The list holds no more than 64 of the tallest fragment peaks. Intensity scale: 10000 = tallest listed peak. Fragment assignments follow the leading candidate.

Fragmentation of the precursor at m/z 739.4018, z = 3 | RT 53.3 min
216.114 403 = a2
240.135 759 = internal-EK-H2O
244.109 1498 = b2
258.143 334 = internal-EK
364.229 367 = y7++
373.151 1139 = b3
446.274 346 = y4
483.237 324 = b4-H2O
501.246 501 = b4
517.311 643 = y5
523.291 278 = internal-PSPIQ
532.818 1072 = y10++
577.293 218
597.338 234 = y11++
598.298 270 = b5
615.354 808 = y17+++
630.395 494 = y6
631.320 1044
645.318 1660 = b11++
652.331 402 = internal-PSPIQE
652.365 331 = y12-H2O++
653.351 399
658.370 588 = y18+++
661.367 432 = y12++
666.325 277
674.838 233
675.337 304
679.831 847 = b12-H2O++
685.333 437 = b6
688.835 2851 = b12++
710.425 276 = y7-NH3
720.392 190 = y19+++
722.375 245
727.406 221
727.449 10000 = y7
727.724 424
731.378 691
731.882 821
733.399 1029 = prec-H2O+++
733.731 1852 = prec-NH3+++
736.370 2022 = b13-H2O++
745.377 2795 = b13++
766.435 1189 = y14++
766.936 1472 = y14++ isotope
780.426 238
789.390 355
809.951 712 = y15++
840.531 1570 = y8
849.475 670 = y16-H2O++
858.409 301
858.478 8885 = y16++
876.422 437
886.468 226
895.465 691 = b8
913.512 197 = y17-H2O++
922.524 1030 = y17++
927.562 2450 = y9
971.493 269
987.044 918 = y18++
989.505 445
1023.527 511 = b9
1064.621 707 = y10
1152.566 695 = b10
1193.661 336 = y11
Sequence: GWEKPSPIQEHSIPIALTGR - 99%
Error: +3.9 ppm
Explained intensity: 89%
Backbone bonds with an ion: 15 of 19
Neutral mass: 2215.184 Da

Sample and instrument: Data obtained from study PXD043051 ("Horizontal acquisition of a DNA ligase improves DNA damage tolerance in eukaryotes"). The sample was prepared from Adineta vaga. Sample details: material: whole animal soluble protein extract. Peptides were generated by digestion with trypsin. Instrument for these spectra: timsTOF Pro.